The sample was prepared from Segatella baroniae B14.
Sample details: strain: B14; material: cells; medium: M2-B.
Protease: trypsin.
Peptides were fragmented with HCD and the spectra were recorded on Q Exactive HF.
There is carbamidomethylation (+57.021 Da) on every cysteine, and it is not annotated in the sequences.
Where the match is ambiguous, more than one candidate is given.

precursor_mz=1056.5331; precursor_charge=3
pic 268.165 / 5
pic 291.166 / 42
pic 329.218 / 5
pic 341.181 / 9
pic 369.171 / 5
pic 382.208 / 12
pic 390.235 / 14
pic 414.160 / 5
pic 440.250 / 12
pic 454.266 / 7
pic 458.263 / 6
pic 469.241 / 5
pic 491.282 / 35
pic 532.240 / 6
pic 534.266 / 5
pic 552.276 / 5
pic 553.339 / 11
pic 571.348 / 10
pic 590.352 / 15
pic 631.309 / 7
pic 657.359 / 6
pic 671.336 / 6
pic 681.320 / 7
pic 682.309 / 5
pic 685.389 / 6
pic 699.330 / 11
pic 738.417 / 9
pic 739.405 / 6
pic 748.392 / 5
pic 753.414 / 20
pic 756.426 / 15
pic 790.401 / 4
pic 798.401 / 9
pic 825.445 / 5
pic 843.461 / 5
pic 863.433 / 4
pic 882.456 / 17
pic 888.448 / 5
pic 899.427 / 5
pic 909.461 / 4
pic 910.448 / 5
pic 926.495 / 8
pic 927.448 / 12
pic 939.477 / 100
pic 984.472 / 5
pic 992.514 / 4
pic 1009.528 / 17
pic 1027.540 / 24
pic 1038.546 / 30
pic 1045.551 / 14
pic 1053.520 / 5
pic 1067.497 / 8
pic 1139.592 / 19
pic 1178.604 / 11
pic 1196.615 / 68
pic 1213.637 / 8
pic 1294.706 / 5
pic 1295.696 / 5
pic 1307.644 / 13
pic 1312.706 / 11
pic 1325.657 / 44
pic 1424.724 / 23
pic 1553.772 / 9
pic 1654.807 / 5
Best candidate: VSGLTINASTTPAVNSTEVEGTVGEYVTVSGK
How sure: 99%
Could also be: none
Mods: none
Precursor error: -3.4 ppm
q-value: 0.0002
Order taken from the database: V1-T5, P12-A13, N15-S16, S30-K32
Marked peaks: 268.165 -> int. PAV | 291.166 -> y3+ | 382.208 -> int. PAVN | 390.235 -> y4+ | 440.250 -> b5-H2O+ | 458.263 -> b5+ | 469.241 -> int. PAVNS | 491.282 -> y5+ | 553.339 -> b6-H2O+ | 571.348 -> b6+ | 590.352 -> y6+ | 685.389 -> b7+ | 738.417 -> b8-H2O+ | 739.405 -> b8-NH3+ | 753.414 -> y7+ | 756.426 -> b8+ | 825.445 -> b9-H2O+ | 843.461 -> b9+ | 882.456 -> y8+ | 926.495 -> b10-H2O+ | 939.477 -> y9+ | 1027.540 -> b11-H2O+ | 1038.546 -> y10+ | 1045.551 -> b11+ | 1053.520 -> y21-NH3++ | 1139.592 -> y11+ | 1178.604 -> y12-H2O+ | 1196.615 -> y12+ | 1213.637 -> b13+ | 1294.706 -> b14-H2O+ | 1307.644 -> y13-H2O+ | 1312.706 -> b14+ | 1325.657 -> y13+ | 1424.724 -> y14+ | 1553.772 -> y15+ | 1654.807 -> y16+